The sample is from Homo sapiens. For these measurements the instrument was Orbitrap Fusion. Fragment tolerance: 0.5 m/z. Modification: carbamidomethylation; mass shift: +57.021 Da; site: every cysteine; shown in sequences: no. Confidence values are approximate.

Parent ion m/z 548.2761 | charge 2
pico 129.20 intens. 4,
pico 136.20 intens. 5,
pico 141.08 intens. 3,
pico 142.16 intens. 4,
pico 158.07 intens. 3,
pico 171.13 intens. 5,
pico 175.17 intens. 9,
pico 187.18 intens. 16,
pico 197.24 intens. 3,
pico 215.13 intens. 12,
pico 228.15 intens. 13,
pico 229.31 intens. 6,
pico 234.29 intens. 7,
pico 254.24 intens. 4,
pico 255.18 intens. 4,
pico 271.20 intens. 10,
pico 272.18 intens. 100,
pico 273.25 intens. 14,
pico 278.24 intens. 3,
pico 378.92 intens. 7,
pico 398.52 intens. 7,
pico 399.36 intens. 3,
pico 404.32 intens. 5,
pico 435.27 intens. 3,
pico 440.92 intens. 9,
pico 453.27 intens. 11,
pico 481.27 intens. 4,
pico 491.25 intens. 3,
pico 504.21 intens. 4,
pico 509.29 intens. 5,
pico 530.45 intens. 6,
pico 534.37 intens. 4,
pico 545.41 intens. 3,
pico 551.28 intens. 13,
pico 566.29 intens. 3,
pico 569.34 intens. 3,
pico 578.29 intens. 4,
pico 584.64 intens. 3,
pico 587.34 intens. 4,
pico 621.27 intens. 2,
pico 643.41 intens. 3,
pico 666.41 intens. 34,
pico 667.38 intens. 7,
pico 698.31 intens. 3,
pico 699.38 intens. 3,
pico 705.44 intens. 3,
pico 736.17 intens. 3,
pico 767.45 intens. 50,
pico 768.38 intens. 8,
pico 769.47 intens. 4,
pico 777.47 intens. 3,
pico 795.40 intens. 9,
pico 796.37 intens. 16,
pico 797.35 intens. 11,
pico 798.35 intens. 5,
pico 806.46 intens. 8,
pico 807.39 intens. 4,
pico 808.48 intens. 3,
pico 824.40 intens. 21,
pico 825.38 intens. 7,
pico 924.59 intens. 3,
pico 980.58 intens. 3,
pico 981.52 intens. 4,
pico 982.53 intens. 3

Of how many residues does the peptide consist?
9 residues long.

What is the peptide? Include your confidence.
1) LTLTVDT[+79.9663]PR | very strong

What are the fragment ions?
y(1) at 175.17 | a(2) at 187.18 | b(2)-H2O at 197.24 | b(2) at 215.13 | y(2)-H2O at 254.24 | y(2) at 272.18 | y(3)-H2O at 435.27 | y(3) at 453.27 | y(4)-NH3 at 551.28 | y(5)-H3PO4 at 569.34 | b(6) at 643.41 | y(6) at 768.38 | y(6) isotope at 769.47 | a(7) at 796.37 | b(7)-H2O at 806.46 | b(7)-H2O isotope at 807.39 | b(7) at 824.40 | b(7) isotope at 825.38

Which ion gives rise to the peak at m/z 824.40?
That peak, m/z 824.40, is b(7): the first 7 residues (LTLTVDT), charge 1+.

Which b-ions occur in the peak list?
b2, b6 and b7.